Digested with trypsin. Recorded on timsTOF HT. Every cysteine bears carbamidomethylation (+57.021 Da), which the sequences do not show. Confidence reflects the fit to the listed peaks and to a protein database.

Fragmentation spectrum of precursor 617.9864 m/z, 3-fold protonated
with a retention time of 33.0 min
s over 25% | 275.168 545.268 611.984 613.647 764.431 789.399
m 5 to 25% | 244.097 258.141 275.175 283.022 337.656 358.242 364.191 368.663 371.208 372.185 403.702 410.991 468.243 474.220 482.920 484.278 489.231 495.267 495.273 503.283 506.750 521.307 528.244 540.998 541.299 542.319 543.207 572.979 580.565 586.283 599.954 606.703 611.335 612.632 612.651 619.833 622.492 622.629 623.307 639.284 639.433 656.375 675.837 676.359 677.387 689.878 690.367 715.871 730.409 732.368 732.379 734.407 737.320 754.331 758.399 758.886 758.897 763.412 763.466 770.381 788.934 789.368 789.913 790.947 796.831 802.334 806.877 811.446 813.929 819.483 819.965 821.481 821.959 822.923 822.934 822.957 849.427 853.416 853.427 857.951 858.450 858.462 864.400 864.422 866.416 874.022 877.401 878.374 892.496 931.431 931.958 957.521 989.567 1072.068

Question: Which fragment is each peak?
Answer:
  275.17 y(2) +QK
  503.28 y(4) +LD
  689.88 y(11) 2+
  758.40 y(12) 2+ +H
  857.95 y(14) 2+ +AQ
  474.22 b(4)
  368.66 b(6) 2+ +FD
  864.42 b(7) +K
  545.27 b(9) 2+ +PQ
  789.40 b(13) 2+
  853.43 b(14) 2+ +Q
  258.14 y(2)-NH3
  372.19 y(3)-H2O
  813.93 y(13)-NH3 2+
  849.43 y(14)-NH3 2+
  611.98 parent-H2O 3+
  758.90 y(12) 2+ 13C
  858.45 y(14) 2+ 13C

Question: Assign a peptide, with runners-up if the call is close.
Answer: HAQHFDKPQFILDQK, probability 99%

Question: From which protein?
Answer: Uncharacterized protein (NEF87_001843, A0ABY6HQE2), residues 119 to 133.

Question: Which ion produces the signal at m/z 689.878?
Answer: Ion: y(11) 2+. m/z: 689.878. Corresponds to the last 11 residues (FDKPQFILDQK), charge 2+.

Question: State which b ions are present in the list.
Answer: b4, b6, b7, b9, b13 and b14.

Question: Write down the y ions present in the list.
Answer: y2, y4, y11, y12 and y14.